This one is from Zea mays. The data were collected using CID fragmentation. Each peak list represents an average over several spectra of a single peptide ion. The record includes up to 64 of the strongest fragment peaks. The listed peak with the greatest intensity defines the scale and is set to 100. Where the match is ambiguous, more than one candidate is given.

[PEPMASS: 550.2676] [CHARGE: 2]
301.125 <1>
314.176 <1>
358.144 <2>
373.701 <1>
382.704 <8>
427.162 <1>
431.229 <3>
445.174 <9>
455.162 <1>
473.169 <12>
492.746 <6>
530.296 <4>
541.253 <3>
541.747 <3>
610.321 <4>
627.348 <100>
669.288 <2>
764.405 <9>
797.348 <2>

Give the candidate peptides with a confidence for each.
DGYHPVQQR (99%)

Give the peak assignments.
y5 627.348, b4 473.169, y6 764.405, a4 445.174, y6²⁺ 382.704, y8²⁺ 492.746, y5-NH3 610.321, y4 530.296, precursor-NH3²⁺ 541.747, y3 431.229, precursor-H2O²⁺ 541.253, b7 797.348, int(GYH) 358.144, b6 669.288, b4-H2O 455.162, int(YH) 301.125, y5²⁺ 314.176

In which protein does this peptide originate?
Indole-3-acetaldehyde oxidase (AO1, O23887), residues 103 to 111 (other genes whose proteins hold it: 1).

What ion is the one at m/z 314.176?
The peak at m/z 314.176 is the ion y5²⁺, which here means the last 5 residues (PVQQR), charge 2+.

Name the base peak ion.
Ion: y5. m/z: 627.348. Corresponds to the last 5 residues (PVQQR), charge 1+.